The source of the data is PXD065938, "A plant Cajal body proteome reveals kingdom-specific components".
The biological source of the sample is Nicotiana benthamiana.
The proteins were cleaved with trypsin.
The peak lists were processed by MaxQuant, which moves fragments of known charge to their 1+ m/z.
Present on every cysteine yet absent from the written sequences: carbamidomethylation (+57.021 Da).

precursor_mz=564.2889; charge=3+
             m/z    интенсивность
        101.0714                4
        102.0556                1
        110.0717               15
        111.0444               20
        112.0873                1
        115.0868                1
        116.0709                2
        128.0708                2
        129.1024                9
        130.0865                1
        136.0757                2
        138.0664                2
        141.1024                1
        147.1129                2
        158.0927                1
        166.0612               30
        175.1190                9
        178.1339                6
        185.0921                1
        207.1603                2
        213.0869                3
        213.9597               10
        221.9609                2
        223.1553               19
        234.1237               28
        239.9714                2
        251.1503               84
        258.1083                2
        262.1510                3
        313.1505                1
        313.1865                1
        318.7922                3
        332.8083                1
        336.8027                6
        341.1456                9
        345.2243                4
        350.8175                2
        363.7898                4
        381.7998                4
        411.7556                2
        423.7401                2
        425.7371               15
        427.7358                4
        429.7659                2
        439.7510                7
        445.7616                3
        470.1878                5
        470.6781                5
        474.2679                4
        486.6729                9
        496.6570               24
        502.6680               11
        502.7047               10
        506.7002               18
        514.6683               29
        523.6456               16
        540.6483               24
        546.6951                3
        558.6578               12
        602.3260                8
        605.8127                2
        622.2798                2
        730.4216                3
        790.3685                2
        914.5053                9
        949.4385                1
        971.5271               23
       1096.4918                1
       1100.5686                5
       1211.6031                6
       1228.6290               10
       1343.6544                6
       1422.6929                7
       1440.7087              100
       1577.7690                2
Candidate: LHPDQEGPSKQEAVR [very strong]
Molecular formula: C71H115N23O25; Share of listed intensity explained: 50%; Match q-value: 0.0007; Observed mass: 1689.845 Da; Stretches of unproven order: P8-S9, A13-V14
Annotated peaks: y13 = 1440.7087, b2 = 251.1503, y9 = 971.5271, a2 = 223.1553, Imm-H = 110.0717, y11 = 1228.6290, y1 = 175.1190, y8 = 914.5053, internal-PDQ = 341.1456, y5 = 602.3260, y13-H2O = 1422.6929, y11-NH3 = 1211.6031, y12 = 1343.6544, internal-PDQE = 470.1878, y10 = 1100.5686, Imm-Q = 101.0714, y4 = 474.2679, y3 = 345.2243, y6 = 730.4216, internal-PD = 213.0869, y11-H2O 2+ = 605.8127, y14 = 1577.7690, internal-QE = 258.1083, Imm-R-NH3 = 112.0873, internal-PS = 185.0921, y1-NH3 = 158.0927, internal-PSK = 313.1865, Imm-E = 102.0556